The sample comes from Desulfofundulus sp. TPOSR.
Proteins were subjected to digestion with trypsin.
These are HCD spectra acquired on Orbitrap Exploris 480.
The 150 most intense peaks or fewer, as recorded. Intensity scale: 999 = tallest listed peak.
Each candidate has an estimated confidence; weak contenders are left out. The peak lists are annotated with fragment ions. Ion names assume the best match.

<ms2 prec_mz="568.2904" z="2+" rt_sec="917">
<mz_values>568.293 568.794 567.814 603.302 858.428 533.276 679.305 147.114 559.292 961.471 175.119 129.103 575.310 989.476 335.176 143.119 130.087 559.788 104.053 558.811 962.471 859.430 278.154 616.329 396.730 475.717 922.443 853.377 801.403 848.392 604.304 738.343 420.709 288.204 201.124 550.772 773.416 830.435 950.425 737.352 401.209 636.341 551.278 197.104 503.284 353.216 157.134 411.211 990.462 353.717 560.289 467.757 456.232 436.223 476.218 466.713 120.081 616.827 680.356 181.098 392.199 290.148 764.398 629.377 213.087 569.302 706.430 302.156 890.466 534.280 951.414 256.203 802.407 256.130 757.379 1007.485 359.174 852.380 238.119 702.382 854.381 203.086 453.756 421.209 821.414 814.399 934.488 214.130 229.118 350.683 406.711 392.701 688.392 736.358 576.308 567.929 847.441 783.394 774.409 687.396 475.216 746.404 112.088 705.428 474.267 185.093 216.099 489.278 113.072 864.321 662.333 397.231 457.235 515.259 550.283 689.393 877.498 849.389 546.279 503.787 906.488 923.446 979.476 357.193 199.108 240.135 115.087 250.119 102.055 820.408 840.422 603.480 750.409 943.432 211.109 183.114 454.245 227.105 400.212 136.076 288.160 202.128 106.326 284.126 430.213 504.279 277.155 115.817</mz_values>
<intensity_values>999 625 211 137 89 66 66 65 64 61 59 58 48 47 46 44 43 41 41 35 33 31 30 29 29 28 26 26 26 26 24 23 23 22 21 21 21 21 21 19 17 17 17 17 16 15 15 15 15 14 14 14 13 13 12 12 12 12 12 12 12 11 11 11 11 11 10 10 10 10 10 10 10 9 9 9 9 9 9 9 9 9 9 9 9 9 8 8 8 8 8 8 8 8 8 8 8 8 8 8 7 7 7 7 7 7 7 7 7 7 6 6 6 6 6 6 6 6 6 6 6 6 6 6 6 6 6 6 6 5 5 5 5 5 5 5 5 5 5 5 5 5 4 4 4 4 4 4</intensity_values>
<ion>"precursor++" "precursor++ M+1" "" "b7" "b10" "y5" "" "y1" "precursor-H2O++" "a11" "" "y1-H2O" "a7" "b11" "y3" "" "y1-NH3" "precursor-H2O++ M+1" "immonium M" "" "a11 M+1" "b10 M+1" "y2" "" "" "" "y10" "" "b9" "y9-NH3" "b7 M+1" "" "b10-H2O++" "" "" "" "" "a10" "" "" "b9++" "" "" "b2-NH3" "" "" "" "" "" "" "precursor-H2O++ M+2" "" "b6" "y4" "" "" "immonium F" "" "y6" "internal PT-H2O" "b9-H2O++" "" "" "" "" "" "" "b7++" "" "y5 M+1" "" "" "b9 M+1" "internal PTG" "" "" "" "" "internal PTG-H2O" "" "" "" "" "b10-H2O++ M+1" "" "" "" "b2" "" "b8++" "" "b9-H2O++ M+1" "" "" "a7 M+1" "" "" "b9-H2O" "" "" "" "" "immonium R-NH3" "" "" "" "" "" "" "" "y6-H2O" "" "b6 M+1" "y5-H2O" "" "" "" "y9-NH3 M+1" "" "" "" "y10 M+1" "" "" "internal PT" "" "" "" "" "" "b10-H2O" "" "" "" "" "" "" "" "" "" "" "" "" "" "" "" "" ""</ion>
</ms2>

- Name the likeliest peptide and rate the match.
  GRGGAGFPTGMK (near certain, 99%)

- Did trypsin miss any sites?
  The count is 1, after R2.